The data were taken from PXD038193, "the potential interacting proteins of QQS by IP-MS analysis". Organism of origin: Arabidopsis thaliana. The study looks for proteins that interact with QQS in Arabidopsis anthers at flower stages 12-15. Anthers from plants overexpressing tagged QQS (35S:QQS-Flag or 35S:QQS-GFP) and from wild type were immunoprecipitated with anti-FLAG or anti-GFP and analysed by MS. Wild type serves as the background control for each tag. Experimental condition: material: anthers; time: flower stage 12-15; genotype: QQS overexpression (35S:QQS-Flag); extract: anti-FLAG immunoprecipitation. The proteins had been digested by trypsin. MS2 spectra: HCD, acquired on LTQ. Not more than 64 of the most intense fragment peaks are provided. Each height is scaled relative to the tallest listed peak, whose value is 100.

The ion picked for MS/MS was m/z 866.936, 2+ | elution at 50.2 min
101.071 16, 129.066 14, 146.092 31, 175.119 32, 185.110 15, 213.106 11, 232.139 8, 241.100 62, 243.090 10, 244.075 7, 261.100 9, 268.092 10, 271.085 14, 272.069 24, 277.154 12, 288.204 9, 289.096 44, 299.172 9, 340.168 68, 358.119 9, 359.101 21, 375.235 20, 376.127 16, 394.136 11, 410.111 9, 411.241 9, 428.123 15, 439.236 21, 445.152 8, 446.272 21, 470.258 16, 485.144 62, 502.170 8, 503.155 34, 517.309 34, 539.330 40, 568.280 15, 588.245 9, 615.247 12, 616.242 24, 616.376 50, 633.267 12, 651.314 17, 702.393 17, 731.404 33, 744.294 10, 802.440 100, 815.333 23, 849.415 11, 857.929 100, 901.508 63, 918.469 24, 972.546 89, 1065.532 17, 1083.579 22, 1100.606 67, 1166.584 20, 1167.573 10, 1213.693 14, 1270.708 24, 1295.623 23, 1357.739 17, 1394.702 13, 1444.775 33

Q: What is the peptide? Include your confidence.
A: QC(cam)SSGLQAVADVAASIR (99%)

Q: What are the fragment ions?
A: 802.440 (y8), 857.929 (p-H2O++), 972.546 (y10), 1100.606 (y11), 901.508 (y9), 616.376 (y6), 289.096 (b2), 503.155 (b5-NH3), 517.309 (y5), 1444.775 (y15), 731.404 (y7), 175.119 (y1), 616.242 (b6-NH3), 272.069 (b2-NH3), 1270.708 (y13), 815.333 (b8-NH3), 1083.579 (y11-NH3), 446.272 (y4), 359.101 (b3-NH3), 375.235 (y3), 1357.739 (y14), 376.127 (b3), 101.071 (a1), 271.085 (b2-H2O), 1213.693 (y12), 633.267 (b6), 744.294 (b7-NH3), 299.172 (internal-GLQ), 358.119 (b3-H2O), 288.204 (y2), 261.100 (a2), 502.170 (b5-H2O), 445.152 (b4-H2O)

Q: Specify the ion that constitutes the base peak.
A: The m/z 802.440 peak is y8, meaning the last 8 residues (ADVAASIR), charge 1+.

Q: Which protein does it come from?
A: 3-ketoacyl-CoA thiolase 5, peroxisomal (KAT5, Q570C8), residues 136 to 152 (shared; other genes: 3).

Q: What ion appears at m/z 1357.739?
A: The ion at m/z 1357.739 is y14, corresponding to the last 14 residues (SGLQAVADVAASIR), charge 1+.